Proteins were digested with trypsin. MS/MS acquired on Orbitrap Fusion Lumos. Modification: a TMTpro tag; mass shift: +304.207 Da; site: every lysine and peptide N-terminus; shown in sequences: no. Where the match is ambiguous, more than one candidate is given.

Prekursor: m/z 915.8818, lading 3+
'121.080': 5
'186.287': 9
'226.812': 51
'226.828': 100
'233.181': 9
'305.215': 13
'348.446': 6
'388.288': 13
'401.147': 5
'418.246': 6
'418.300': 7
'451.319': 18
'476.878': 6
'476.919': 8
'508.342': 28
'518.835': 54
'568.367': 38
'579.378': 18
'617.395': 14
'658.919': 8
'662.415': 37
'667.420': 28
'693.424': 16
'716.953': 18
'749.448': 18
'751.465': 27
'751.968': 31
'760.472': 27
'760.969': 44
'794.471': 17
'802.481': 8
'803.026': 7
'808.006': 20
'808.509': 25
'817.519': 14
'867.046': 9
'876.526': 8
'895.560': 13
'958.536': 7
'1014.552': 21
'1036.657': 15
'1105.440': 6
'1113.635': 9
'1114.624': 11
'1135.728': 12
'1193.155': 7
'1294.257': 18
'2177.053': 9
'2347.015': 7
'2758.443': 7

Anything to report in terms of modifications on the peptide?
None to report.

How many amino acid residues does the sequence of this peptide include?
Number of residues: 18.

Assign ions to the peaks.
whole tag = 305.215; b1 = 418.300; y1 = 451.319; y2 = 508.342; b4++ = 518.835; b5++ = 568.367; y3 = 579.378; b7++ = 667.420; y4 = 693.424; b8++ = 716.953; b9-H2O++ = 751.465; b9-NH3++ = 751.968; b9++ = 760.472; b9++ isotope = 760.969; y5 = 794.471; b10-H2O++ = 808.006; b10-NH3++ = 808.509; y7 = 1014.552; b4 = 1036.657; y8 = 1113.635; b5 = 1135.728

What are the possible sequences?
IKADVPTVSLVGYTNAGK (almost certain)

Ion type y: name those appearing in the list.
y1, y2, y3, y4, y5, y7 and y8.